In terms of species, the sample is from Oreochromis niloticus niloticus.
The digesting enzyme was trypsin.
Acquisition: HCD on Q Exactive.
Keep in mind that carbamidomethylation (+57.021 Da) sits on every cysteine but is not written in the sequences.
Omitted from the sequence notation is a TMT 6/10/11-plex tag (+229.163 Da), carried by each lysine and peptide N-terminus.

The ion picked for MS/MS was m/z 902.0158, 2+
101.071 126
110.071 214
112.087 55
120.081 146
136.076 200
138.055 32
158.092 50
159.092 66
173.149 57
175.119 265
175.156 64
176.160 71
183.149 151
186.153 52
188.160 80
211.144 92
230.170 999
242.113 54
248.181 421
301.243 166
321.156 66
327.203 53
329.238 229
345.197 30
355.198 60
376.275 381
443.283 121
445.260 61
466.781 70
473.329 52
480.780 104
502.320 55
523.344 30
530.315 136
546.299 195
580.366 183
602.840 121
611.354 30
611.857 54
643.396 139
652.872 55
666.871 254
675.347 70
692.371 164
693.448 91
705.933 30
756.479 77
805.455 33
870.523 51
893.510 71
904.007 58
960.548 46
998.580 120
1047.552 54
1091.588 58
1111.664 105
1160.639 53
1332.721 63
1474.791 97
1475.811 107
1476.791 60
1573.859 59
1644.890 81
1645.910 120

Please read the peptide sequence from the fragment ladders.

From precursor m/z 902.0158 and charge 2+, the neutral mass comes to 1802.017 Da.

Take water plus a proton (19.018) as the start and read the y series from the C-terminus:
y1 175.119: +156.101 = R
y ion 692.371: +517.252 = a gap, left open
y ion 805.455: +113.084 = L/I
y ion 1047.552: +242.097 = a gap (could be N + Q, in either order)
y ion 1160.639: +113.087 = L/I
y ion 1474.791: +314.152 = a gap (could be Q + W, in either order)
Delta mass, final y ion to intact peptide (MH+): 328.23 = V with the terminal +229.16

Series: b; read from: N-terminus; start: a proton (1.007):
b1 329.238: +328.231 = V with the terminal +229.16
b2 443.283: +114.045 = N
b3 530.315: +87.032 = S
b4 643.396: +113.081 = L/I
b5 756.479: +113.083 = L/I
b6 870.523: +114.044 = N
b7 998.580: +128.057 = Q
b8 1111.664: +113.084 = L/I

These steps get as far as VNSLLNQL{517.252}R, leaving the gaps open. I and L are not distinguished.

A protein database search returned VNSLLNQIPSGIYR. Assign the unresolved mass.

PSGIY weighs 517.254, for the gap of 517.252.
Calculated mass 1802.025 Da; observed 1802.017 Da.

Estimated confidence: very strong
Peaks accounted for: 101.071 [imm(Q)], 112.087 [imm(R-NH3)], 136.076 [imm(Y)], 158.092 [y1-NH3], 175.119 [y1], 230.170 [tag ion], 242.113 [PSG internal], 301.243 [a1], 321.156 [y2-NH3], 329.238 [b1], 355.198 [IPSG internal], 443.283 [b2], 502.320 [a3], 530.315 [b3], 643.396 [b4], 675.347 [y6-NH3], 692.371 [y6], 756.479 [b5], 805.455 [y7], 870.523 [b6], 893.510 [precursor-NH3²⁺], 998.580 [b7], 1047.552 [y9], 1111.664 [b8], 1160.639 [y10], 1474.791 [y13]